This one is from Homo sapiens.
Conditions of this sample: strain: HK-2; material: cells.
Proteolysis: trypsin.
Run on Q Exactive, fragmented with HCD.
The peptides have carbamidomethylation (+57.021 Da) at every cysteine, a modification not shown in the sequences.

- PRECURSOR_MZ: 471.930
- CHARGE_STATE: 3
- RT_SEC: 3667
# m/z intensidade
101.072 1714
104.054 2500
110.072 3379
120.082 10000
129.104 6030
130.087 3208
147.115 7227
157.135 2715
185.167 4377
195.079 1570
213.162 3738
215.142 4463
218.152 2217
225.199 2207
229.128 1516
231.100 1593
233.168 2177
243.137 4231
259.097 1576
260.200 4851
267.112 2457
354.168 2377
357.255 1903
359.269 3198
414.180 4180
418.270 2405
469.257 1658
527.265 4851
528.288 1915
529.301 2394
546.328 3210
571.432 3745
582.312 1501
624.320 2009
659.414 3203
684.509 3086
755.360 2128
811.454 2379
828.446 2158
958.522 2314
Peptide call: EHFLPMLQTVAK
Estimated probability: 0.98
Monoisotopic mass: 1412.7486 Da | Matched intensity: 51% | Bonds covered: 9 of 11 | Protein's organism: Homo sapiens | Order not shown by the fragments: E1-H2, T9-V10
Peak labels:
mz,ion
120.08,F immonium
147.12,y1
129.10,y1-18
527.27,b4
414.18,b3
110.07,H immonium
546.33,y5
130.09,y1-17
659.41,y6
104.05,M immonium
267.11,b2
418.27,y4
529.30,y5-17
218.15,y2
755.36,b6
624.32,b5
101.07,Q immonium